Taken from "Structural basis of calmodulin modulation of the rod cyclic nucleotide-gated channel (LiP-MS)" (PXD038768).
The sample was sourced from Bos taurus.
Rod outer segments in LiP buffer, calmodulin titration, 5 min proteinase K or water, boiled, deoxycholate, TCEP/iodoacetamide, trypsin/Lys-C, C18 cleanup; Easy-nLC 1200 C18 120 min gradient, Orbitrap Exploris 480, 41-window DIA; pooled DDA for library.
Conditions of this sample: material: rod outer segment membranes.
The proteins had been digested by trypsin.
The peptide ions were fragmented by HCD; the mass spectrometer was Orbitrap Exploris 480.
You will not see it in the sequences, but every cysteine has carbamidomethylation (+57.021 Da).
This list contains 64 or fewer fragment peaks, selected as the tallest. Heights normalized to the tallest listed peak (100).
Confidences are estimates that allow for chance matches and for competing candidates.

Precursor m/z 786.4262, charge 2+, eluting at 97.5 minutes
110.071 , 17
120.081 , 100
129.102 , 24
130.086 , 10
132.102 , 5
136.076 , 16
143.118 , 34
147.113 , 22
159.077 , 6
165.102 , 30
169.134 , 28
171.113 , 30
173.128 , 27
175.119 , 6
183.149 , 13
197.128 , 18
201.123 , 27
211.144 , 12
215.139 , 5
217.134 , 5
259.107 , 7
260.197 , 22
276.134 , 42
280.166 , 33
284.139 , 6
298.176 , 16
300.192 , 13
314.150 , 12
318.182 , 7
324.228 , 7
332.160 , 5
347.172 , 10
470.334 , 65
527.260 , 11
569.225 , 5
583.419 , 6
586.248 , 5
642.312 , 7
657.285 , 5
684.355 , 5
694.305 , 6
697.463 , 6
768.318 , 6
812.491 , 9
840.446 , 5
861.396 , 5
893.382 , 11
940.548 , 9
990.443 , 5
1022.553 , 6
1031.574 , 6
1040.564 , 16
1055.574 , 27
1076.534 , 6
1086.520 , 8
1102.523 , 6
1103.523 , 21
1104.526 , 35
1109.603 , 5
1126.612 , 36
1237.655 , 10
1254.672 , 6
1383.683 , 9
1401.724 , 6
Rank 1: AVFQAN(deam)QDNLPILK [99%]
Elemental formula: C71H114N18O22; Error: +1.5 ppm; Share of listed intensity explained: 52%; Organism: Bos taurus; Measured neutral mass: 1570.838 Da
Marked peaks:
110.071 , 17 <unknown>
120.081 , 100 <imm F>
129.102 , 24 <y1-H2O>
130.086 , 10 <y1-NH3>
132.102 , 5 <unknown>
136.076 , 16 <unknown>
143.118 , 34 <a2>
147.113 , 22 <y1>
159.077 , 6 <unknown>
165.102 , 30 <unknown>
169.134 , 28 <unknown>
171.113 , 30 <b2>
173.128 , 27 <unknown>
175.119 , 6 <unknown>
183.149 , 13 <internal LP-CO>
197.128 , 18 <unknown>
201.123 , 27 <unknown>
211.144 , 12 <internal LP>
215.139 , 5 <unknown>
217.134 , 5 <unknown>
259.107 , 7 <unknown>
260.197 , 22 <y2>
276.134 , 42 <internal FQ>
280.166 , 33 <unknown>
284.139 , 6 <unknown>
298.176 , 16 <unknown>
300.192 , 13 <unknown>
314.150 , 12 <unknown>
318.182 , 7 <b3>
324.228 , 7 <internal LPI>
332.160 , 5 <unknown>
347.172 , 10 <internal FQA>
470.334 , 65 <y4>
527.260 , 11 <unknown>
569.225 , 5 <unknown>
583.419 , 6 <y5>
586.248 , 5 <unknown>
642.312 , 7 <unknown>
657.285 , 5 <unknown>
684.355 , 5 <unknown>
694.305 , 6 <unknown>
697.463 , 6 <y6>
768.318 , 6 <unknown>
812.491 , 9 <y7>
840.446 , 5 <unknown>
861.396 , 5 <unknown>
893.382 , 11 <unknown>
940.548 , 9 <y8>
990.443 , 5 <unknown>
1022.553 , 6 <unknown>
1031.574 , 6 <unknown>
1040.564 , 16 <unknown>
1055.574 , 27 <y9>
1076.534 , 6 <unknown>
1086.520 , 8 <unknown>
1102.523 , 6 <b10>
1103.523 , 21 <unknown>
1104.526 , 35 <unknown>
1109.603 , 5 <unknown>
1126.612 , 36 <y10>
1237.655 , 10 <y11-NH3>
1254.672 , 6 <y11>
1383.683 , 9 <unknown>
1401.724 , 6 <unknown>